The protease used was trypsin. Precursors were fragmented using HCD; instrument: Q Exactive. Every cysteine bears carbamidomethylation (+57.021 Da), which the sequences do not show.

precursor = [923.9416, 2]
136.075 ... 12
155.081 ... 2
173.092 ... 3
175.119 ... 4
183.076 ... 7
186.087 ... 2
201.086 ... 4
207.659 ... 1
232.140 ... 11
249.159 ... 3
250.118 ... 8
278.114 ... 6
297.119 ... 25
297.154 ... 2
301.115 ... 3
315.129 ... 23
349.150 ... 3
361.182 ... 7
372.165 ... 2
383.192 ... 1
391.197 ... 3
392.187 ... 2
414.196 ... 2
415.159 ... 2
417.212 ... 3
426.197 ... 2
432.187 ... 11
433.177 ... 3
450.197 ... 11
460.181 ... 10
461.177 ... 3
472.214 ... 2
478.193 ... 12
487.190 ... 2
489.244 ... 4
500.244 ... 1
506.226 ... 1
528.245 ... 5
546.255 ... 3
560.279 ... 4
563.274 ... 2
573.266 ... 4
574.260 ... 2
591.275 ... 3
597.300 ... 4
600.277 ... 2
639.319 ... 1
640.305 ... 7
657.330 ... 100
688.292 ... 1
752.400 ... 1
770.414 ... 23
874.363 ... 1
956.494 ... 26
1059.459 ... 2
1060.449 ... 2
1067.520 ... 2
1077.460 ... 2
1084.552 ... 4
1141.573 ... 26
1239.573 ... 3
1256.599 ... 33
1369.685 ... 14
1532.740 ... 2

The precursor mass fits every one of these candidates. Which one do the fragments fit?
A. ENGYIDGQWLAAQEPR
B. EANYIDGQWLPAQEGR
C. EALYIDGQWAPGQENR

B

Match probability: 0.99
Fragment ions:
Y immonium 136.075
a2+ 173.092
y1+ 175.119
b2-H2O+ 183.076
int. AN 186.087
b2+ 201.086
y2+ 232.140
int. NY-CO 250.118
int. NY 278.114
b3-H2O+ 297.119
int. PAQ 297.154
int. DGQ 301.115
b3+ 315.129
int. ANY 349.150
y3+ 361.182
int. GQW 372.165
int. NYI 391.197
int. IDGQ 414.196
int. PAQE 426.197
a4+ 450.197
b4-H2O+ 460.181
y4-NH3+ 472.214
b4+ 478.193
int. DGQW 487.190
y4+ 489.244
int. NYID 506.226
y5+ 560.279
b5-H2O+ 573.266
b5+ 591.275
y6-H2O+ 639.319
y6-NH3+ 640.305
y6+ 657.330
b6-H2O+ 688.292
y7-H2O+ 752.400
y7+ 770.414
b8-NH3+ 874.363
y8+ 956.494
b9-H2O+ 1059.459
y9-NH3+ 1067.520
b9+ 1077.460
y9+ 1084.552
y10+ 1141.573
y11-NH3+ 1239.573
y11+ 1256.599
y12+ 1369.685
y13+ 1532.740